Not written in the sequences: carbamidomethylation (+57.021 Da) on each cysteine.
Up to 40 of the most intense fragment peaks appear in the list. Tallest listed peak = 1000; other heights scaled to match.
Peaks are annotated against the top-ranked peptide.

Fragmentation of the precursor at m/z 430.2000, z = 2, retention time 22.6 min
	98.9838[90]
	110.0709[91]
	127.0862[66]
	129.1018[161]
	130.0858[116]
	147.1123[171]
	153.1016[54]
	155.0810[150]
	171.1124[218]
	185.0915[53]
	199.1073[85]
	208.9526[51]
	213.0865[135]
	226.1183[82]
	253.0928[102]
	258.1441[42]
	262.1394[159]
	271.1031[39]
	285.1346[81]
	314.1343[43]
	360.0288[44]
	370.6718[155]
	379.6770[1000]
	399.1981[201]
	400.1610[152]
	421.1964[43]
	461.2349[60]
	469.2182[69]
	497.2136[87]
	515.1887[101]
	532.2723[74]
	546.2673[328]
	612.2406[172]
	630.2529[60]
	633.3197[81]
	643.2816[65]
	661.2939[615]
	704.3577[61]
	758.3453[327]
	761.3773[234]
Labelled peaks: [(147.1123, "y1"), (262.1394, "y2"), (399.1981, "y3"), (546.2673, "y4"), (661.2939, "y5"), (758.3453, "y6"), (379.6770, "y6(2+)"), (199.1073, "b2"), (314.1343, "b3"), (129.1018, "y1-18"), (130.0858, "y1-17"), (643.2816, "y5-18"), (370.6718, "y6-18(2+)"), (171.1124, "a2"), (421.1964, "p-18(2+)"), (185.0915, "int. PD-28"), (213.0865, "int. PD"), (253.0928, "int. HD"), (285.1346, "int. FH"), (400.1610, "int. DFH"), (497.2136, "int. PDFH"), (515.1887, "int. DFHD"), (612.2406, "int. PDFHD"), (110.0709, "imm. H")]
Candidates:
  TPDFHDK, probability 99%
PTMs: none | Elemental formula: C38H54N10O13 | Calculated monoisotopic mass: 858.3872 Da | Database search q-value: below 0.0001 | Protein's organism: Homo sapiens | Order not shown by the fragments: none

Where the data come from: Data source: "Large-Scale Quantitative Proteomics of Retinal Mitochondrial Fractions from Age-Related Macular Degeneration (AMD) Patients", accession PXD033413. The sample analysed here came from Homo sapiens. The sample: material: retinal pigment epithelium, organelle-enriched fraction; clinical group: early AMD (Minnesota Grading System stage 2). Protein digestion was performed with trypsin. Instrument | Orbitrap Fusion Lumos.